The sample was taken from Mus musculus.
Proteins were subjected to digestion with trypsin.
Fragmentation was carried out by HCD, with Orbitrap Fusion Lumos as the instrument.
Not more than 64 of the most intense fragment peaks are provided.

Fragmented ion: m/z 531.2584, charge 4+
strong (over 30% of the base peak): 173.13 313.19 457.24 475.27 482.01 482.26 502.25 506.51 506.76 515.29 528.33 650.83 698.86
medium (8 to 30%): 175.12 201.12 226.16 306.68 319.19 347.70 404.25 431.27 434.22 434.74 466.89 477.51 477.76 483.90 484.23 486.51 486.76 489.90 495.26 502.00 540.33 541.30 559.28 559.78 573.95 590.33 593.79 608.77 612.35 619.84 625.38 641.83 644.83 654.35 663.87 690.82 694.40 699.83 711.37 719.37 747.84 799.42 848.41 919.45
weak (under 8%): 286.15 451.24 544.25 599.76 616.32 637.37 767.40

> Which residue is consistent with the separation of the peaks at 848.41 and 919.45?
It works out to 71.04, which fits alanine (A) (residue mass 71.04).

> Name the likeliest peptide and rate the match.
{"SLSDPKPLS[Phospho]PTAEESAKER": "firm"}

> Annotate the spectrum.
173.13: a2+, 175.12: y1+, 201.12: b2+, 286.15: y2-H2O+, 506.76: precursor-H3PO4++++, 559.28: y10++, 573.95: y15+++, 590.33: y5+, 593.79: y11-H3PO4++, 698.86: y13-H3PO4++, 719.37: y6+, 747.84: y13++, 848.41: y7+, 919.45: y8+

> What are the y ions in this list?
y1, y5, y6, y7, y8, y10, y13 and y15.